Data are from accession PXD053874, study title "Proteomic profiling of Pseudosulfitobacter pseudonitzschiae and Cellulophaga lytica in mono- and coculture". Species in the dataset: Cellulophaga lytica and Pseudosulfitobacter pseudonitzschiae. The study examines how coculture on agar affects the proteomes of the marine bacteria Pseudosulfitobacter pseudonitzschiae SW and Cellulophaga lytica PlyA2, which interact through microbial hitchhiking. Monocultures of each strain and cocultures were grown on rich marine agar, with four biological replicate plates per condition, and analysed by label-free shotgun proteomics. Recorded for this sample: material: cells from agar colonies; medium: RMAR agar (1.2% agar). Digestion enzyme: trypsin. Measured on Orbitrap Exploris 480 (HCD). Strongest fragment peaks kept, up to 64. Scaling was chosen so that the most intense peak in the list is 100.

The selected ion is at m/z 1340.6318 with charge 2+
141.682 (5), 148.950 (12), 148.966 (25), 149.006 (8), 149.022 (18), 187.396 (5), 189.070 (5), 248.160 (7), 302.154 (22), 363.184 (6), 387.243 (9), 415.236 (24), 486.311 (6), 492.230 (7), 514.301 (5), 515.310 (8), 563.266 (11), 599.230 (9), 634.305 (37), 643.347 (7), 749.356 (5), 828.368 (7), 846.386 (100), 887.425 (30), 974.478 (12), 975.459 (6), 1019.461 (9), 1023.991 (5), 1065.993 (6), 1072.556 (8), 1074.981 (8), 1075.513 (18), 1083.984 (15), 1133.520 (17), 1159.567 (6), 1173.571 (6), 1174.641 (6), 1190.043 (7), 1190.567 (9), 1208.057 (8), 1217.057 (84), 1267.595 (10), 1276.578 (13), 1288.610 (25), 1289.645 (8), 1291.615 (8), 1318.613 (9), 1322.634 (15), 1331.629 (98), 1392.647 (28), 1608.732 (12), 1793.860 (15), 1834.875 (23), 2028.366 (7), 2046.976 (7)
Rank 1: MGLIVEEDGKTDTSETKPDAAEDTK - very high, 99%
Backbone bonds with an ion: 19 of 24 | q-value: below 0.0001 | From protein: CBS domain containing protein (Celly_1565, F0R9Q7) | Location: 363-387
Peak assignments: 248.160 -> y2; 363.184 -> y3; 492.230 -> y4; 563.266 -> y5; 634.305 -> y6; 846.386 -> y8; 974.478 -> y9; 1075.513 -> y10; 1291.615 -> y12; 1392.647 -> y13; 1608.732 -> y15; 1793.860 -> y17; 1019.461 -> y19^2; 1083.984 -> y20^2; 1133.520 -> y21^2; 1190.043 -> y22^2; 189.070 -> b2; 302.154 -> b3; 415.236 -> b4; 514.301 -> b5; 643.347 -> b6; 887.425 -> b8; 1072.556 -> b10; 1173.571 -> b11; 1288.610 -> b12; 1834.875 -> b17; 2046.976 -> b19; 1023.991 -> b19^2; 1217.057 -> b23^2; 1267.595 -> b24^2; 828.368 -> y8-H2O; 1074.981 -> y20-H2O^2; 1208.057 -> b23-H2O^2; 387.243 -> a4; 486.311 -> a5; 1331.629 -> p-H2O^2; 599.230 -> int(PDAAED)